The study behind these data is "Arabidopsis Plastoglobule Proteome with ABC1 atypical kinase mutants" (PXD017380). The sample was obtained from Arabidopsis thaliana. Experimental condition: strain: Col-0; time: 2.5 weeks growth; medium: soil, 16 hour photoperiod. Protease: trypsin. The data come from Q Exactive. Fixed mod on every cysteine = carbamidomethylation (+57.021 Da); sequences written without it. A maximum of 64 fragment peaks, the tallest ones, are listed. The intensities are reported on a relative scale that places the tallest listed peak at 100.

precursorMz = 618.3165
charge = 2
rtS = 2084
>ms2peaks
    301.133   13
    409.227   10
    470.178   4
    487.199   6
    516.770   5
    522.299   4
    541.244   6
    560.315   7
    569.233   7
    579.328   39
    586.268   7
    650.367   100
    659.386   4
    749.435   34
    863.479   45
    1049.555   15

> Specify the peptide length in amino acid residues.
The peptide has 11 residues.

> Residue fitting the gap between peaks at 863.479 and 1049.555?
The gap comes to 186.076. The residue that fits is tryptophan (W), residue mass 186.079.

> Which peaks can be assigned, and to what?
409.227 → y3 +AYR
522.299 → y4 +I
579.328 → y5 +G
650.367 → y6 +A
749.435 → y7 +V
863.479 → y8 +N
1049.555 → y9 +W
487.199 → b4
586.268 → b5 +V
516.770 → y9-NH3++
470.178 → b4-NH3
569.233 → b5-NH3
301.133 → WN internal

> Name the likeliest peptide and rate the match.
GEWNVAGIAYR, 99%

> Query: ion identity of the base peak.
The ion observed at m/z 650.367 is y6. It represents the last 6 residues (AGIAYR), charge 1+.

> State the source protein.
Formate dehydrogenase, chloroplastic/mitochondrial (FDH1, Q9S7E4), residues 181 to 191; it is shared, with other genes numbering 2.

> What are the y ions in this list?
y3, y4, y5, y6, y7, y8 and y9.